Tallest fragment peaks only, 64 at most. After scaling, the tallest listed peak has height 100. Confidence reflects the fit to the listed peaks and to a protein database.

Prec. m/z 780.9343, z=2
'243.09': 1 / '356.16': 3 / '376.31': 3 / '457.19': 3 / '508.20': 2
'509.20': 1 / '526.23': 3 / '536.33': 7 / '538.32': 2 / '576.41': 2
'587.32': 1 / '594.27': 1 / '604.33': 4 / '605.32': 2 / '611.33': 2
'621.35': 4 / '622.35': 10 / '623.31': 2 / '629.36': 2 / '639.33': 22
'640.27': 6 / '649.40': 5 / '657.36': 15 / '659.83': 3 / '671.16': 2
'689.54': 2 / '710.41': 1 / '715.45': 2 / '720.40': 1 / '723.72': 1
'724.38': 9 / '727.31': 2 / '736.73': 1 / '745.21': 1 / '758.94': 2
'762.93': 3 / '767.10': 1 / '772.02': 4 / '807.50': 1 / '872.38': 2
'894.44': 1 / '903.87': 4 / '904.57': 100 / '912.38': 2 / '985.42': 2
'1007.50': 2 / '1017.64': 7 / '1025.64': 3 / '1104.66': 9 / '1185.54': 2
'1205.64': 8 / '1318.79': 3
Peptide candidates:
- NQLTSLPSAIC[Carbamidomethyl]K[TMT6plex] - 99%
Elemental formula: C64[13C]4H118N17[15N]O21S; Monoisotopic mass: 1559.8544 Da; Precursor error: -0.2 ppm; Cleavages seen: 11 of 11; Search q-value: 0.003; Organism: Homo sapiens; Observed mass: 1559.854 Da
Peak labels: 904.57 y6, 639.33 b6-H2O, 657.36 b6, 1104.66 y8, 724.38 y11++, 1205.64 y9, 1017.64 y7, 536.33 y2, 649.40 y3, 772.02 precursor-H2O++, 659.83 y10++, 457.19 b4, 526.23 b5-H2O, 1025.64 b10, 376.31 y1, 356.16 b3, 1318.79 y10, 1185.54 b11, 629.36 a6, 720.40 y4, 807.50 y5, 894.44 b9-H2O

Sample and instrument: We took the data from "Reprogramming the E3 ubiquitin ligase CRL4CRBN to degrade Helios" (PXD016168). The analysed material came from Homo sapiens. Sample details: run type: fraction series; strain: Jurkat; material: cells; health: T-cell acute lymphoblastic leukemia cell line; time: 4 hours; tmt channels: vehicle (DMSO) x3, ALV1 1 µM, ALV2 1 µM; fraction: 3. The protease here was trypsin. Instrument: Orbitrap Fusion Lumos (fragmentation by CID). Low-resolution MS/MS; allow 0.5 m/z on fragment masses.